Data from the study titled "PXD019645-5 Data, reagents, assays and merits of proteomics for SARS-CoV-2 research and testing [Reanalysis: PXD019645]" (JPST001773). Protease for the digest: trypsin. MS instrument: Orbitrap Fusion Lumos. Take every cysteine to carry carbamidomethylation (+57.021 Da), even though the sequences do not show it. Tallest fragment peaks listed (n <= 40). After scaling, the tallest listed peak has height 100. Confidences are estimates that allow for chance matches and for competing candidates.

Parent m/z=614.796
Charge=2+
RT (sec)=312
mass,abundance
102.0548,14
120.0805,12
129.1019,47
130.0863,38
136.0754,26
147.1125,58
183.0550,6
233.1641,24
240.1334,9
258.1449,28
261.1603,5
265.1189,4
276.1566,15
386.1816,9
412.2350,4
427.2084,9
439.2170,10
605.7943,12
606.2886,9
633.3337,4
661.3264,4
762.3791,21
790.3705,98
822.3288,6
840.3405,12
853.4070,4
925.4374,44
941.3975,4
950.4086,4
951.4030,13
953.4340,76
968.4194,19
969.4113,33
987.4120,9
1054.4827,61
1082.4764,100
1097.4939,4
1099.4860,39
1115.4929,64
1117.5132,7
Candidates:
1. IFDREEYEK - firm
Modifications: none
Molecular formula: C55H81N13O19
Theoretical neutral mass: 1227.5772 Da
Precursor neutral mass: 1227.577 Da
Fragment assignments:
102.0548,imm(E)
120.0805,imm(F)
129.1019,y1-H2O
130.0863,y1-NH3
136.0754,imm(Y)
147.1125,y1
233.1641,a2
258.1449,y2-H2O
261.1603,b2
276.1566,y2
427.2084,y6++
439.2170,y3
605.7943,parent-H2O++
606.2886,parent-NH3++
633.3337,a5
661.3264,b5
762.3791,a6
790.3705,b6
853.4070,y6
925.4374,a7
950.4086,y7-H2O
951.4030,y7-NH3
953.4340,b7
968.4194,y7
1054.4827,a8
1082.4764,b8
1097.4939,y8-H2O
1115.4929,y8